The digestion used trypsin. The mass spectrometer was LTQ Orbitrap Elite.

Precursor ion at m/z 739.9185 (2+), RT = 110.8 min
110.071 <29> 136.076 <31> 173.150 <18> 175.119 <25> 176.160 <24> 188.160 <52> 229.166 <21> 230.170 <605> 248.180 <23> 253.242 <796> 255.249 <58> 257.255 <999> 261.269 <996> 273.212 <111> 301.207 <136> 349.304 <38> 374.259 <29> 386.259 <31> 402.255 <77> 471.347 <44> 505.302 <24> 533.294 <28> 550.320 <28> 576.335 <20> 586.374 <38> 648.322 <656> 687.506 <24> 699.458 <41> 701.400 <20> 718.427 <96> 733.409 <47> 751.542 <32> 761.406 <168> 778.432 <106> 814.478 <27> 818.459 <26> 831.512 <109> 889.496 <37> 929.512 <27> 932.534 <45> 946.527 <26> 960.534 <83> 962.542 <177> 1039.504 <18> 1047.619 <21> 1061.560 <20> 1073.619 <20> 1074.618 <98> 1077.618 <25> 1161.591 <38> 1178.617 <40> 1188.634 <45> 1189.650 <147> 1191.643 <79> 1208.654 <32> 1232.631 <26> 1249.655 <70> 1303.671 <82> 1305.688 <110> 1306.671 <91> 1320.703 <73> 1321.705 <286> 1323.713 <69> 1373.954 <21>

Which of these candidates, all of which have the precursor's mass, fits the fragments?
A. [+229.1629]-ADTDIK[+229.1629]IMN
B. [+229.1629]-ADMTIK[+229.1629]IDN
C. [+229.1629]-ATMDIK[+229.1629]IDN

Candidate C, [+229.1629]-ATMDIK[+229.1629]IDN. b and y ions with a match: 3 for A, 6 for B and 8 for C.

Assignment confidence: 98%
What each peak is: cleaved tag at 230.17, a_1 at 273.21, b_1 at 301.21, a_2 at 374.26, b_2 at 402.26, a_3 at 505.30, b_3 at 533.29, DIK[+229.1629] internal at 586.37, b_4 at 648.32, DIK[+229.1629]I internal at 699.46, y_4-NH3 at 701.40, y_4 at 718.43, a_5 at 733.41, b_5 at 761.41, y_5-NH3 at 814.48, y_5 at 831.51, y_6-NH3 at 929.51, y_8-NH3 at 1161.59, y_8 at 1178.62